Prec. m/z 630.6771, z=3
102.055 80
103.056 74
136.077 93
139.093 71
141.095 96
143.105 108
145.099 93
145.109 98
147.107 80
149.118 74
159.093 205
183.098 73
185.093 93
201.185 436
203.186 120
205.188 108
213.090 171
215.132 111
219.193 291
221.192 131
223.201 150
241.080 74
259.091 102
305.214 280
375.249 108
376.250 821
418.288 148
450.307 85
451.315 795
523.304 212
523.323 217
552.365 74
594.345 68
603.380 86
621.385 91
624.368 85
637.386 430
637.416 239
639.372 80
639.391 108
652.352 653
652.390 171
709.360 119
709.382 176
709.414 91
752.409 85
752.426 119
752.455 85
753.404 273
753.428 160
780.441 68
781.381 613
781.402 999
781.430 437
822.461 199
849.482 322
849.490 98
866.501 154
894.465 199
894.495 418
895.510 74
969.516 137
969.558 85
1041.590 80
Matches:
- [iTRAQ8plex]-AFEELFPDWK[iTRAQ8plex], almost certain, 99%
Modifications: an iTRAQ 8-plex tag on the N-terminus and an iTRAQ 8-plex tag on K10 | Theoretical neutral mass: 1889.0185 Da | Mass error: -4.8 ppm | Bonds covered: 9 of 9 | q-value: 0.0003 | From protein: Electron transfer flavoprotein-ubiquinone oxidoreductase (ETFDH, U5Q9M7) | Location: 123-132
Assignments: {"102.055": "immonium E", "159.093": "immonium W", "305.214": "whole tag", "376.250": "b1", "451.315": "y1", "523.323": "b2", "624.368": "a3", "637.386": "y2", "652.352": "b3", "752.426": "y3", "753.404": "a4", "781.402": "b4", "849.482": "y4", "894.495": "b5"}

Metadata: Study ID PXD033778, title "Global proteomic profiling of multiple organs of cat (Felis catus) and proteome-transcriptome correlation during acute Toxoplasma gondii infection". The origin of the sample is Felis catus. Recorded for this sample: time: 7 days post-infection. The proteins had been digested by trypsin. Instrument for these spectra: TripleTOF 5600.